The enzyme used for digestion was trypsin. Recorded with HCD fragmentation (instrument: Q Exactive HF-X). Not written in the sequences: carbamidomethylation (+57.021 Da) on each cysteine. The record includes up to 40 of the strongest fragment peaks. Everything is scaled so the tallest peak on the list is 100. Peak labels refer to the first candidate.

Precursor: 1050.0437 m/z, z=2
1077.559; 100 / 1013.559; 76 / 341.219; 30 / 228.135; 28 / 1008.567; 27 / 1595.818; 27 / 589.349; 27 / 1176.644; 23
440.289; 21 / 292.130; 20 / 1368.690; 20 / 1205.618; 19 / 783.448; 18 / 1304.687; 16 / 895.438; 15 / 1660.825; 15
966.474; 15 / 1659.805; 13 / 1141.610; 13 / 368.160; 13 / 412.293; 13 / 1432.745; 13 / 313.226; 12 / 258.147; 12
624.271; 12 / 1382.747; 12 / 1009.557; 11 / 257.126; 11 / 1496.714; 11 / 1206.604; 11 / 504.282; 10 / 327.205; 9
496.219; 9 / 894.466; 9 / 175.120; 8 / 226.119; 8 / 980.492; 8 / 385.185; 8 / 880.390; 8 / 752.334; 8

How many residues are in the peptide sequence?
18 residues in total.

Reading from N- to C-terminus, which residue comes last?
The residue is arginine (R).

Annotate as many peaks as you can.
  1077.56 y9
  1013.56 y9-CH4SO
  341.22 b4
  228.14 b3
  589.35 y5
  440.29 b5
  1368.69 y11
  1205.62 y10
  1304.69 y11-CH4SO
  1659.81 y13
  412.29 a5
  1432.75 y12-CH4SO
  313.23 a4
  504.28 int LVYQ
  894.47 b8
  175.12 y1

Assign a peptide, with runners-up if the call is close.
GGLLVYQYQPPFM[Oxidation]PGFLR 0.99

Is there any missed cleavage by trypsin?
Missed cleavages: none.

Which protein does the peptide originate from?
SOUL heme-binding protein (Esi_0003_0023, D7FVU1), residues 214 to 231.